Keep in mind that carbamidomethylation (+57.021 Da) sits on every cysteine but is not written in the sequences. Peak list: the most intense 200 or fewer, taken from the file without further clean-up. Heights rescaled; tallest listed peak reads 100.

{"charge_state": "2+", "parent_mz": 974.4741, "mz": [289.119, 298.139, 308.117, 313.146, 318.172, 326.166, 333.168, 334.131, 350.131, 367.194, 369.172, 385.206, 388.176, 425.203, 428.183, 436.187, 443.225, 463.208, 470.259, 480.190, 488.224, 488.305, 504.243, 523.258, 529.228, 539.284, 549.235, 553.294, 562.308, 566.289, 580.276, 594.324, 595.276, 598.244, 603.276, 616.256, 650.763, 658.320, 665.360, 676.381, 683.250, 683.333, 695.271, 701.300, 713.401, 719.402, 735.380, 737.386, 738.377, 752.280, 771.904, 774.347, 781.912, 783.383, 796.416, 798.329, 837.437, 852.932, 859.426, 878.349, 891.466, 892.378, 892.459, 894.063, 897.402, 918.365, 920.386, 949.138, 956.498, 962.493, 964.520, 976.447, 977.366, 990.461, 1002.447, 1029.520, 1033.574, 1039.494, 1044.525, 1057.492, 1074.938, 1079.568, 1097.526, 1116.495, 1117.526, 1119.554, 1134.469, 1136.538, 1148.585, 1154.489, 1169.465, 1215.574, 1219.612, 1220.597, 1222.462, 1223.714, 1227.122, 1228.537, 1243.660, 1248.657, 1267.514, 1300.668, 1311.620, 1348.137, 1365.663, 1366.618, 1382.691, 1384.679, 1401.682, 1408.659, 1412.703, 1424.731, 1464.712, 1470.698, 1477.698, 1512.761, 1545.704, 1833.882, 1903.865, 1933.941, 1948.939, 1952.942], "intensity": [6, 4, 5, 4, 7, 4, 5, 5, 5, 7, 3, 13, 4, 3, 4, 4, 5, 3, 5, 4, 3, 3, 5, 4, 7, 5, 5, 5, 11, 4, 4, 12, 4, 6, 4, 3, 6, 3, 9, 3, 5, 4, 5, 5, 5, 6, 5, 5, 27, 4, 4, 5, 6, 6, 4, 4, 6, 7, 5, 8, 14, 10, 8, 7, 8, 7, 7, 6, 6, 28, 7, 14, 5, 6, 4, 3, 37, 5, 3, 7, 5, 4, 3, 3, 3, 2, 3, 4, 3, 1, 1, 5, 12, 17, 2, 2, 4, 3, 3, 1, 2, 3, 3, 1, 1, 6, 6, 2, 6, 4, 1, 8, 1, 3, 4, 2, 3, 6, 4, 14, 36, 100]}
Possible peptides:
#1 LTSTYYWAAPEAYLGNK: 90%
PTMs: none
Chemical formula: C92H130N20O27
Bonds covered: 7 of 16
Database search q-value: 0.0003
Neutral mass: 1946.934 Da
Order taken from the database: L1-Y5, W7-A8, P10-E11, Y13-L14, G15-K17
Peak identities: 318.172 -> y3; 385.206 -> b4-H2O; 566.289 -> b5; 594.324 -> y5; 665.360 -> y6; 683.333 -> y12-NH3^2; 891.466 -> y8; 897.402 -> b7-H2O; 962.493 -> y9; 1039.494 -> b9-H2O; 1057.492 -> b9; 1136.538 -> b10-H2O; 1219.612 -> y11; 1365.663 -> y12-NH3; 1382.691 -> y12

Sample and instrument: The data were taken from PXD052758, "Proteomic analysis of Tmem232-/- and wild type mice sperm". Material from Mus musculus was analysed. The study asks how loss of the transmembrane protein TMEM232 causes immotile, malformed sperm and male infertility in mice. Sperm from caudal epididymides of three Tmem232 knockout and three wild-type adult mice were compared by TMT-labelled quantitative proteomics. Conditions of this sample: material: sperm from caudal epididymis; time: 8 weeks old; multiplexed genotypes: Tmem232 knockout and wild type. Digestion was done with trypsin. Spectra from timsTOF Pro. The peak lists were processed by MaxQuant, which moves fragments of known charge to their 1+ m/z.